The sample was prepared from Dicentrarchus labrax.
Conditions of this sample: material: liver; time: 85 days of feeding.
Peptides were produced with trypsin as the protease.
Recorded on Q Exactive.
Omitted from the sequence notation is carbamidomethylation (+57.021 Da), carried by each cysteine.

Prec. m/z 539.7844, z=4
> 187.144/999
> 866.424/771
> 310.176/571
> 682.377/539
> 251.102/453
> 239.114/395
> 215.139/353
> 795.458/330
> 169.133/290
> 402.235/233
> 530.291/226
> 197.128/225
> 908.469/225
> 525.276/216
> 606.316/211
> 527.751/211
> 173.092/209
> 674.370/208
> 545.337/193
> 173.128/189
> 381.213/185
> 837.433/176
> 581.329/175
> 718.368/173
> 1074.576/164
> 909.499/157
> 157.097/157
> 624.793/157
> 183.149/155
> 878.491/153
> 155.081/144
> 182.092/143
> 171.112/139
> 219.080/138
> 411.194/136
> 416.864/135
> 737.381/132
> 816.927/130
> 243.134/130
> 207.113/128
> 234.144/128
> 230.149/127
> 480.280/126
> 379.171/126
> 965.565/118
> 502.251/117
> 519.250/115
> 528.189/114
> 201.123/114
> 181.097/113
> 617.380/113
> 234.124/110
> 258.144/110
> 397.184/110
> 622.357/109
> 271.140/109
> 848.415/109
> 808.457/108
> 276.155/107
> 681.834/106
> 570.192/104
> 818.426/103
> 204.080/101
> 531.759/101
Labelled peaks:
239.114  b2
310.176  y2
379.171  b4-H2O
381.213  y3
397.184  b4
416.864  b12³⁺
480.280  y4
525.276  b5
527.751  b10²⁺
581.329  y5
624.793  b12²⁺
682.377  y6
718.368  y13²⁺
795.458  y7
965.565  y9
Candidates, best first: {"HTGTKPVMSDHGLLTTVAYK": 0.99}
Modified residues: none
Formula: C95H154N26O29S
Calculated monoisotopic mass: 2155.1096 Da
Mass error: -0.5 ppm
Matched intensity: 28%
Taxon: Dicentrarchus labrax
Precursor neutral mass: 2155.108 Da